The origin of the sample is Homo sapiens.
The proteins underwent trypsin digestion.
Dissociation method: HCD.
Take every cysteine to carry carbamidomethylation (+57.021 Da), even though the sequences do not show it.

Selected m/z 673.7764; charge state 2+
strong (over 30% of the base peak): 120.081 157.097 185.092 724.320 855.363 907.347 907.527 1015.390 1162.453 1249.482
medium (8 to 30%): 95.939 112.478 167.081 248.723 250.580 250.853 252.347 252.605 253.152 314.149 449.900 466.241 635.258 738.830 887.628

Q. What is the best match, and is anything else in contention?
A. PSFCMEEYQR
Confidence in the match: almost certain

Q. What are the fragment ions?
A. y(3) +YQR at 466.241 | y(5) +EE at 724.320 | y(6) +M at 855.363 | y(7) +C at 1015.390 | y(8) +F at 1162.453 | y(9) +S at 1249.482 | b(2) +PS at 185.092 | b(2)-H2O at 167.081 | b(3)-H2O at 314.149 | a(2) at 157.097 | imm F at 120.081

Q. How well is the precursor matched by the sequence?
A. The expected m/z is 673.7788, making the error -3.6 ppm.

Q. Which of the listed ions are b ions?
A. b2.

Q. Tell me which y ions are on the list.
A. y3, y5, y6, y7, y8 and y9.

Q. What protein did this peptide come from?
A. Sex comb on midleg-like protein 1 (SCML1, Q9UN30), residues 157 to 166.